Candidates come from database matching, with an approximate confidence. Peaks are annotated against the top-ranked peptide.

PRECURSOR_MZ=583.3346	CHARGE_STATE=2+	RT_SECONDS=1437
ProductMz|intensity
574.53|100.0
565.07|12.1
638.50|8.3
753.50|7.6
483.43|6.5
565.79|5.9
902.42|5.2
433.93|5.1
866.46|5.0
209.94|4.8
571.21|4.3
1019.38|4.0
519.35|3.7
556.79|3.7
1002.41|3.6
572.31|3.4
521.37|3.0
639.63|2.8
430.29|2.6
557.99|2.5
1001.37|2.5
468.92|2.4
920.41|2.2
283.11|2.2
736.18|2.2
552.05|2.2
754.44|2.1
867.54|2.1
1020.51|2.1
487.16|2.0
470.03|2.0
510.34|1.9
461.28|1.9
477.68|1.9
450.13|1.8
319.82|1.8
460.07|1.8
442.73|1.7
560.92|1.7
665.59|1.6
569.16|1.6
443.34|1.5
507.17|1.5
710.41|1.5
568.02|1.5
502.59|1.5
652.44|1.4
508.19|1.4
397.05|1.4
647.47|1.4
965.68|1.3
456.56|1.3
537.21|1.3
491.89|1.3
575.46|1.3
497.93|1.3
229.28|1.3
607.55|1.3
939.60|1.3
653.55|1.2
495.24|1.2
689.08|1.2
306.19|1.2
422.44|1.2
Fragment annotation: 430.29 is y4 | 638.50 is y6 +HA | 753.50 is y7 +D | 866.46 is y8 +L | 433.93 is y8++ | 920.41 is b9 | 902.42 is b9-H2O | 1001.37 is b10-H2O | 574.53 is p-H2O++ | 639.63 is y6 13C | 754.44 is y7 13C | 867.54 is y8 13C
Rank 1: EAVLDHAALVK [very high, 99%]
Theoretical neutral mass: 1164.6503 Da; Precursor mass error: +3.7 ppm; Share of listed intensity explained: 55%; Bonds covered: 5 of 10; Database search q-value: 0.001; Protein match: Prolyl endopeptidase (Tb10.6k15.2520, Q38AG2); Position in protein: 333-343; Protein's organism: Trypanosoma brucei; Neutral mass: 1164.655 Da; Order not fixed by the main ion series: E1-V3, H6-A7, A8-L9, V10-K11

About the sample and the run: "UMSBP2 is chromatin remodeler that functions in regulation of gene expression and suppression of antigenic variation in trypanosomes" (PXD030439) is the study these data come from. The biological material was derived from Trypanosoma brucei. The sample: material: cell lysate; treatment: affinity pull-down with TbUMSBP2 bait; extract: high-salt eluate, SDS-PAGE gel band, tryptic digest. Protease: trypsin. Fragmentation: CID; instrument: LTQ Orbitrap. Fragment tolerance: 0.5 m/z.